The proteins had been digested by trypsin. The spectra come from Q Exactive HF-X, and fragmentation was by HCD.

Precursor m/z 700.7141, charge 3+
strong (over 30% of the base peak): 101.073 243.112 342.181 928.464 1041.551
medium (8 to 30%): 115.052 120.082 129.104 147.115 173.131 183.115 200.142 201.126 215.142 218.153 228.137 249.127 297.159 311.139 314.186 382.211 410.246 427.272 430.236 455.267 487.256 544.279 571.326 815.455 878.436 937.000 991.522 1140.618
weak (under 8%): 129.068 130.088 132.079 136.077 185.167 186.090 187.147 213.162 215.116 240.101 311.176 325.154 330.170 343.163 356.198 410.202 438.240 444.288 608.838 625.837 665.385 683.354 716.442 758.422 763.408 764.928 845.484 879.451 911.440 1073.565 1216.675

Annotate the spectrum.
101.07 [imm(Q)], 129.10 [y_1-H2O], 130.09 [y_1-NH3], 147.12 [y_1], 200.14 [a_2], 228.14 [b_2], 325.15 [b_3-H2O], 343.16 [b_3], 608.84 [y_11^2+], 665.39 [y_12^2+], 716.44 [y_6], 764.93 [y_14^2+], 815.46 [y_15^2+], 845.48 [y_7], 937.00 [y_17^2+], 1216.68 [y_11]

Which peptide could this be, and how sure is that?
LNDQTQALSNGIEALKQEK (prob. 99%)